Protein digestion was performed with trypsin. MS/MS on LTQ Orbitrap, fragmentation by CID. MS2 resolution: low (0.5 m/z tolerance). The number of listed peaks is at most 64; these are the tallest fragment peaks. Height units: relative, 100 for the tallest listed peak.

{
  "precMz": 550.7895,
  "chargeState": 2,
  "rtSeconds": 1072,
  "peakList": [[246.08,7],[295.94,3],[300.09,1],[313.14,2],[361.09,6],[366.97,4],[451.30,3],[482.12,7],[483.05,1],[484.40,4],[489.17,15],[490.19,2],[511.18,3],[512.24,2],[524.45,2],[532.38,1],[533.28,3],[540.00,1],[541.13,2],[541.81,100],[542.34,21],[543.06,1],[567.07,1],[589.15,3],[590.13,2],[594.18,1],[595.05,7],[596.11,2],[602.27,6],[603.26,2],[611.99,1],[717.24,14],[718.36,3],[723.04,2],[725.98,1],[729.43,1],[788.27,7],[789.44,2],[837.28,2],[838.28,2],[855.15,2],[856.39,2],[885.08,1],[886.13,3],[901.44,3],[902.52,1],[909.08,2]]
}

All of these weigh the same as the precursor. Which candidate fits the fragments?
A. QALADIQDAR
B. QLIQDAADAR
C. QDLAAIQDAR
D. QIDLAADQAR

QALADIQDAR (A). The b and y ions that match come to 11 for A, 4 for B, 6 for C and 5 for D.

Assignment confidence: 99%
Matched peaks: 246.08: y2; 313.14: b3; 361.09: y3; 451.30: y8^2; 482.12: b5-NH3; 483.05: b5-NH3 isotope; 489.17: y4; 490.19: y4 isotope; 541.81: p-H2O^2; 602.27: y5; 603.26: y5 isotope; 717.24: y6; 718.36: y6 isotope; 788.27: y7; 789.44: y7 isotope; 901.44: y8; 902.52: y8 isotope